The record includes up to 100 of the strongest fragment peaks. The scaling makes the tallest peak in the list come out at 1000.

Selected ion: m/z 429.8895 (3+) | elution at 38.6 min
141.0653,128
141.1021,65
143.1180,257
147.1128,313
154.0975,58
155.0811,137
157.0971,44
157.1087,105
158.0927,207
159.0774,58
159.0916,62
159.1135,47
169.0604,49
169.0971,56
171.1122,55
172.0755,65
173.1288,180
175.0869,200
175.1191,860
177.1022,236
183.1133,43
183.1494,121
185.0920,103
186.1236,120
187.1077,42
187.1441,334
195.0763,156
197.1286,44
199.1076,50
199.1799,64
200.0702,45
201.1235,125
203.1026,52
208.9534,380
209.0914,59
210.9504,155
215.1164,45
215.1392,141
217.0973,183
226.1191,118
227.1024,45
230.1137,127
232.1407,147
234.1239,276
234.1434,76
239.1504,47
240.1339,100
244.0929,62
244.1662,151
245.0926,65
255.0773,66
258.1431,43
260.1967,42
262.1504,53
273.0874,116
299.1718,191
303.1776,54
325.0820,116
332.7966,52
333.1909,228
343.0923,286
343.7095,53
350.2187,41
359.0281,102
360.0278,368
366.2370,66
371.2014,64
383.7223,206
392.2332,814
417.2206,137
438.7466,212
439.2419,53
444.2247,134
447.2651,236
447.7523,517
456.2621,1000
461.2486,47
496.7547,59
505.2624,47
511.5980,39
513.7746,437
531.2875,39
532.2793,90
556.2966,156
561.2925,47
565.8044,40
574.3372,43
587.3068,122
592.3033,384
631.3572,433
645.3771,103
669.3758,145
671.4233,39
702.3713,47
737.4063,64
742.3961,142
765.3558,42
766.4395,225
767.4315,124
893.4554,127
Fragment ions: 175.1191 (y1 +R), 232.1407 (y2 +G), 303.1776 (y3 +A), 417.2206 (y4 +N), 343.7095 (y6^2 +LR), 392.2332 (y7^2 +P), 456.2621 (y8^2 +Q), 513.7746 (y9^2 +D), 587.3068 (y10^2 +F), 157.1087 (y1-H2O), 158.0927 (y1-NH3), 215.1164 (y2-NH3), 556.2966 (y5-NH3), 669.3758 (y6-NH3), 766.4395 (y7-NH3), 383.7223 (y7-NH3^2), 447.7523 (y8-NH3^2), 505.2624 (y9-NH3^2), 245.0926 (b2-NH3), 234.1239 (a2)
Proposed sequence: NFDQPLRNAGR - 99%
Modifications: none
Molecular formula: C54H86N20O17
Calculated mass: 1286.6480 Da
Precursor error: -1.0 ppm
Bonds covered: 9 of 10
From protein: Alpha-1,6-mannosyl-glycoprotein 2-beta-N-acetylglucosaminyltransferase (MGAT2, A0A9L0RVZ5)
Residues: 94-104
Measured neutral mass: 1286.647 Da
Order taken from the database: L6-R7

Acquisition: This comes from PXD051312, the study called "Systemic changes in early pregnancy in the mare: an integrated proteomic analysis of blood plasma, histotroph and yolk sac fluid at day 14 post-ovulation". Material from Equus caballus was analysed. Protease: trypsin. Spectra were acquired by HCD fragmentation.